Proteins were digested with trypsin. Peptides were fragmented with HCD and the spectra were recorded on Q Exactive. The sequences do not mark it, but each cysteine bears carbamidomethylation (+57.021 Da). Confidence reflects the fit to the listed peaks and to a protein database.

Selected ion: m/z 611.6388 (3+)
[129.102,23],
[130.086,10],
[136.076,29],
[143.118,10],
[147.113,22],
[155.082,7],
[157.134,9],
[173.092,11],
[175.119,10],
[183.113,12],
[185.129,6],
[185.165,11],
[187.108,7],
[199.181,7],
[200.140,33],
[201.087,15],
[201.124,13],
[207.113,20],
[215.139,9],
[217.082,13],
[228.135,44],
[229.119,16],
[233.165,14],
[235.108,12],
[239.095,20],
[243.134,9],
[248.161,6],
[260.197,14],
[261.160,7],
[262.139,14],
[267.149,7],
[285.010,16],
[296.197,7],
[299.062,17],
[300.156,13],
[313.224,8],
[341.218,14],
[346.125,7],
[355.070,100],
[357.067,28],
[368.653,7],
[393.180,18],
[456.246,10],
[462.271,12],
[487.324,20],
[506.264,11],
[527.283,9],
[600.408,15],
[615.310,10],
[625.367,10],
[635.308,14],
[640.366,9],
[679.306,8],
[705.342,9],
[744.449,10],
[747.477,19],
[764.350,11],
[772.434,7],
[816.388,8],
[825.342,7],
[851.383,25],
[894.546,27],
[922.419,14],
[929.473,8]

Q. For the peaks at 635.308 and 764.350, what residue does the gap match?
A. Difference 129.042, in line with glutamate (E) (residue mass 129.043).

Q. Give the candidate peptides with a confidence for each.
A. LNLVEAAAEASEELMDK
Confidence: almost certain, 99%

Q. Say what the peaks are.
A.
y1: 147.11
y2: 262.14
y3: 393.18
y4: 506.26
y5: 635.31
y6: 764.35
y7: 851.38
y8: 922.42
b2: 228.14
b3: 341.22
b6: 640.37
y1-H2O: 129.10
y1-NH3: 130.09
a2: 200.14
a3: 313.22
int VEA: 300.16
int SEE: 346.13
int NLVE: 456.25
Apparently also in the isolation window: YGGLSEM[+15.9949]AIFFIGGIIK, charge 3, m/z 611.33; its peaks: y2 260.20, y5 487.32, y6 600.41, y7 747.48, b8 825.34, y8 894.55